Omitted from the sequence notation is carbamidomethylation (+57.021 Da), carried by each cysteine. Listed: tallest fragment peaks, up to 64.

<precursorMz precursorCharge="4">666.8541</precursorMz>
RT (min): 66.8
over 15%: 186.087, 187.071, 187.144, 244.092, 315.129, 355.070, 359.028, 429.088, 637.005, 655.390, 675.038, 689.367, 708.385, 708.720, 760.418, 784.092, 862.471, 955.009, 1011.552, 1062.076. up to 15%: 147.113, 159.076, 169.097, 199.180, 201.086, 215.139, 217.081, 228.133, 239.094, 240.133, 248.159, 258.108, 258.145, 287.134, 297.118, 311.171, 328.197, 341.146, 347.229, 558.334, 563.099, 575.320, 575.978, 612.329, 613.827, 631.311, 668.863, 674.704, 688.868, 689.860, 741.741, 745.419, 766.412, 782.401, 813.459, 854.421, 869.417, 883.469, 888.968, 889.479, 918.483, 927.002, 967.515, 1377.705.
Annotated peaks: 147.11 [y1 +K], 248.16 [y2 +T], 347.23 [y3 +V], 688.87 [y12^2+], 745.42 [y13^2+ +L], 862.47 [y15^2+ +PH], 575.32 [y15^3+], 955.01 [y17^2+ +GQ], 637.01 [y17^3+], 1011.55 [y18^2+ +L], 674.70 [y18^3+], 1062.08 [y19^2+ +T], 708.39 [y19^3+], 760.42 [y21^3+ +GV], 784.09 [y22^3+ +A], 186.09 [b3 +AGG], 315.13 [b4 +E], 766.41 [b16^2+], 297.12 [b4-H2O], 287.13 [a4], 159.08 [GE-CO internal], 187.07 [GE internal], 187.14 [TL-CO internal], 201.09 [EA internal], 215.14 [TL internal], 228.13 [AGV internal], 240.13 [GVT-H2O internal], 244.09 [QD internal], 258.11 [GEA internal], 258.15 [GVT internal], 675.04 [y18^3+ isotope], 708.72 [y19^3+ isotope]
Rank 1: AGGEAGVTLGQPHLSRQDLTTLDVTK
Match confidence: confident
PTMs: none
Theoretical neutral mass: 2663.3879 Da
Precursor mass error: -0.2 ppm
Bond coverage: 13 of 25
Precursor neutral mass: 2663.387 Da

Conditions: The sample analysed here came from Homo sapiens. Sample details: strain: NB4; material: cells; medium: RPMI-1640; method: label-free nanoLC-MS/MS, Q Exactive, Top10 HCD. The proteins were cleaved with trypsin. Fragment ions were generated by HCD.